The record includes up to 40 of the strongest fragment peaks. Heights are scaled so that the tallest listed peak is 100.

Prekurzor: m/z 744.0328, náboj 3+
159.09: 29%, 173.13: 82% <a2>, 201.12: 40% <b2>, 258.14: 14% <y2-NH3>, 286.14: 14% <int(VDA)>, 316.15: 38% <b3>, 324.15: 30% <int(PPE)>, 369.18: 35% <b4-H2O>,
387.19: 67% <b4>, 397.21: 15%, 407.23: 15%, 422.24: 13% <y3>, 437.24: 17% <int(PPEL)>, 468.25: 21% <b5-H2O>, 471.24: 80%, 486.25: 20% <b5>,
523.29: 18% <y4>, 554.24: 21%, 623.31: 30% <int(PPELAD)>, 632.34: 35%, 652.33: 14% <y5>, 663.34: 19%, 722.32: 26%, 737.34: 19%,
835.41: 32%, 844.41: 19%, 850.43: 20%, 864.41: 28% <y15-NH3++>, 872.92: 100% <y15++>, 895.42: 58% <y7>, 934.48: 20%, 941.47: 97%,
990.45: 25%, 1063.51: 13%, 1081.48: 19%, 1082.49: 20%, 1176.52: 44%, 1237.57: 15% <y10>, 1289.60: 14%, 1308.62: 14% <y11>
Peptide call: TVDAVPPELADNINEETFQK
Match confidence: 99%
Could also be: none
Mods: none
Chemical formula: C97H152N24O36
Mass error: -1.6 ppm
Share of listed intensity explained: 53%
Cleavages seen: 10 of 19
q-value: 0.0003
Organism: Nezara viridula
Observed mass: 2229.077 Da

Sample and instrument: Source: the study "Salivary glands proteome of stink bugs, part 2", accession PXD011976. Species of origin: Nezara viridula. The sample: material: salivary glands; sex and stage: mature female; extract: soluble protein extract, trypsin digest. Peptides were generated by digestion with trypsin. The peptides were measured on Q Exactive Plus.